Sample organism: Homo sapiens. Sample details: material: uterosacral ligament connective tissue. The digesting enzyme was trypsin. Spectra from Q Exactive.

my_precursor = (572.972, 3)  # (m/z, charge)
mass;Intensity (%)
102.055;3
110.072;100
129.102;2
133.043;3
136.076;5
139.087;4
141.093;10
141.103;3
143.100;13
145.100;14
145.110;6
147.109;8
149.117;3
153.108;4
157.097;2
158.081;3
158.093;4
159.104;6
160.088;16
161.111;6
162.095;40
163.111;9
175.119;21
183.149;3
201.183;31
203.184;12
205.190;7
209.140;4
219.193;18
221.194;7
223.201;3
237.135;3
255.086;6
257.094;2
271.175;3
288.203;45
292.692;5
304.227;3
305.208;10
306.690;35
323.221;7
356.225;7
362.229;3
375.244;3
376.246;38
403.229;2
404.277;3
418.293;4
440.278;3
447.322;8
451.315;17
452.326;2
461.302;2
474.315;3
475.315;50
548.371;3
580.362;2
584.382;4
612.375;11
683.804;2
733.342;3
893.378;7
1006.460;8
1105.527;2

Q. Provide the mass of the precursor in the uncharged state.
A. Subtract 1.00728 from the m/z and multiply the result by 3: 1715.894 Da.

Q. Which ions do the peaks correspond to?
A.
| m/z | ion |
|---|---|
| 102.055 | Imm-E |
| 110.072 | Imm-H |
| 133.043 | Imm-C(cam) |
| 158.093 | y1-NH3 |
| 175.119 | y1 |
| 209.140 | VH-CO internal |
| 237.135 | VH internal |
| 271.175 | y2-NH3 |
| 288.203 | y2 |
| 306.690 | b3^2+ |
| 356.225 | b4^2+ |
| 376.246 | b1 |
| 403.229 | y3 |
| 447.322 | a2 |
| 475.315 | b2 |
| 584.382 | a3 |
| 612.375 | b3 |
| 733.342 | y6 |
| 893.378 | y7 |
| 1006.460 | y8 |
| 1105.527 | y9 |

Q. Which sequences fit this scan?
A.
1. (itraq8)-AVHVLC(cam)NSEDIR 99%

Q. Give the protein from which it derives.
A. Filamin-A (FLNA, P21333), residues 644 to 655.

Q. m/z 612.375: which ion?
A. That peak, m/z 612.375, is b3: the first 3 residues (AVH), charge 1+.

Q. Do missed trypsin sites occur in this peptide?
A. Missed cleavages: none.

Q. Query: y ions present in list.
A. y1, y2, y3, y6, y7, y8 and y9.